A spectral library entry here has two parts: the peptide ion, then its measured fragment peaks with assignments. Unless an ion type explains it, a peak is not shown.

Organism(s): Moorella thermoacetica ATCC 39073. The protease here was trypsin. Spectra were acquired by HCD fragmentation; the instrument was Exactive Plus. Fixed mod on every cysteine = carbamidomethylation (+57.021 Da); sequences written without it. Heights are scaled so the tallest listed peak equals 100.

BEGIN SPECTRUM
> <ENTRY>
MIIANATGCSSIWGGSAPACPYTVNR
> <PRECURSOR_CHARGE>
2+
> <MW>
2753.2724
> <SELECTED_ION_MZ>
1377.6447
217.137 10 <a2>
245.131 15 <b2>
289.161 17 <y2>
299.171 4 <internal-IAN>
358.215 9 <b3>
388.230 8 <y3>
429.252 4 <b4>
489.277 14 <y4>
526.269 4 <b5-NH3>
597.305 6 <b6-NH3>
614.333 9 <b6>
698.355 5 <b7-NH3>
749.393 60 <y6>
909.422 22 <y7>
915.405 3 <b9-NH3>
980.461 5 <y8>
1060.489 4 <y9-NH3>
1077.512 100 <y9>
1088.481 5 <b11-H2O>
1148.549 22 <y10>
1201.569 5 <b12-H2O>
1235.581 12 <y11>
1292.603 19 <y12>
1349.625 59 <y13>
1535.702 63 <y14>
1648.789 11 <y15>
1735.819 13 <y16>
1822.849 14 <y17>
1982.885 6 <y18>
2039.912 19 <y19>
2140.952 15 <y20>
2211.995 6 <y21>
2326.034 4 <y22>
END SPECTRUM
Reliability: confident, 99%

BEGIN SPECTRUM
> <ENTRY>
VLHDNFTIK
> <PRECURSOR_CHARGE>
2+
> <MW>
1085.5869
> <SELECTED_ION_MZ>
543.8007
84.081 29 <immonium K-NH3>
86.097 100 <immonium L/I>
110.072 49 <immonium H>
120.081 14 <immonium F>
129.102 46 <y1-H2O>
130.086 23 <y1-NH3>
147.113 41 <y1>
185.165 40 <a2>
213.160 10 <b2>
251.150 8 <internal-LH>
253.093 10 <internal-HD>
260.197 13 <y2>
350.219 9 <b3>
437.724 76 <y7²⁺>
494.266 16 <y8²⁺>
514.203 6 <internal-HDNF>
622.357 7 <y5>
737.382 21 <y6>
874.440 19 <y7>
END SPECTRUM
Reliability: confident, 99%